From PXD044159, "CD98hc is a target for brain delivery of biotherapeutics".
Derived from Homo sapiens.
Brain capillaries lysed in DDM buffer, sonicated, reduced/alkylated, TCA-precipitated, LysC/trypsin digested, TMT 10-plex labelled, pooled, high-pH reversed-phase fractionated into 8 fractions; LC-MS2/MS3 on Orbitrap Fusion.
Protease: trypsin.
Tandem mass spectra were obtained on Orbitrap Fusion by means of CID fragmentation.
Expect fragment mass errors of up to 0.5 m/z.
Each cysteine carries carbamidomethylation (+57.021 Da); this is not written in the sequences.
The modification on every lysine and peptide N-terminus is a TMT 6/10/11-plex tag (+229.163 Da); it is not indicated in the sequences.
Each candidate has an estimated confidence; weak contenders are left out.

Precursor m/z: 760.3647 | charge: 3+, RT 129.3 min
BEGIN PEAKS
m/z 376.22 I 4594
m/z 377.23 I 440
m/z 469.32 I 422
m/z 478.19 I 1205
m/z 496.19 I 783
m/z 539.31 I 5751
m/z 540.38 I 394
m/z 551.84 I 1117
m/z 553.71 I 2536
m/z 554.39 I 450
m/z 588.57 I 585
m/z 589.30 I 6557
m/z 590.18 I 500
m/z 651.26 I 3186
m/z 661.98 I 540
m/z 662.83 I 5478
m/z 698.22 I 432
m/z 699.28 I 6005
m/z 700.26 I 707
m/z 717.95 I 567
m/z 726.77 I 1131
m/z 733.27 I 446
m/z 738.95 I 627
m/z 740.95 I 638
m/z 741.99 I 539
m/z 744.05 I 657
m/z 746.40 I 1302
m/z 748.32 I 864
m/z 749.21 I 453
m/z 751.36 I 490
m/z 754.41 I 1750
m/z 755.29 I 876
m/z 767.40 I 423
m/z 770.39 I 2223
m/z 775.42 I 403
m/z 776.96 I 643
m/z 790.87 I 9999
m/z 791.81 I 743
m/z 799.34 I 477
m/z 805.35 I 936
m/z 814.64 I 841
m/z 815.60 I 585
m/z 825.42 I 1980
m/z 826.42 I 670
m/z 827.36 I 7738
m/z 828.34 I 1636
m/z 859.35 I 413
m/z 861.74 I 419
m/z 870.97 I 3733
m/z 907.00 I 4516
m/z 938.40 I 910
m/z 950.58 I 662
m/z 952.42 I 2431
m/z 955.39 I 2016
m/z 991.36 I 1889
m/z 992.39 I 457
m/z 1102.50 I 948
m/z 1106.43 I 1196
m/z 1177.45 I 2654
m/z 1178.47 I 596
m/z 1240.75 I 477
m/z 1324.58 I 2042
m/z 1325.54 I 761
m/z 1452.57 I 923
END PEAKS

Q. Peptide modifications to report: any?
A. No, nothing to report.

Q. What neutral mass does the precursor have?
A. Taking the proton mass 1.00728 off the m/z and then multiplying by 3 gives 2278.072 Da.

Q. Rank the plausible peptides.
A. FCNPGWDAFQGACYK (near certain, 99%)

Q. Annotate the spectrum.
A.
790.87 b12^2+
827.36 y5
589.30 b8^2+
699.28 y3
539.31 y2
662.83 b9^2+
376.22 y1
870.97 b13^2+
651.26 b3
1177.45 b8
553.71 b7^2+
952.42 b14^2+ or y14^2+
770.39 y4
1324.58 b9
955.39 y6
991.36 b6
754.41 p-H2O^3+
828.34 y5 isotope
746.40 b11-H2O^2+
478.19 y6^2+
1106.43 b7
726.77 b10^2+
551.84 y7^2+
1102.50 y7
805.35 b5
1452.57 b10
938.40 y6-NH3
748.32 b4
814.64 y12^2+
1325.54 b9 isotope
700.26 y3 isotope
1178.47 b8 isotope
717.95 b10-H2O^2+
992.39 b6 isotope
749.21 b4 isotope
540.38 y2 isotope

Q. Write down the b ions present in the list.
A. b3, b4, b5, b6, b7, b8, b9, b10, b12 and b13.

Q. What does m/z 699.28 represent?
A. m/z 699.28: y3, the last 3 residues (CYK), charge 1+.

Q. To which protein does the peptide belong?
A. Brevican core protein (BCAN, Q96GW7), residues 687 to 701.

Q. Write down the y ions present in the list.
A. y1, y2, y3, y4, y5, y6, y7 and y12.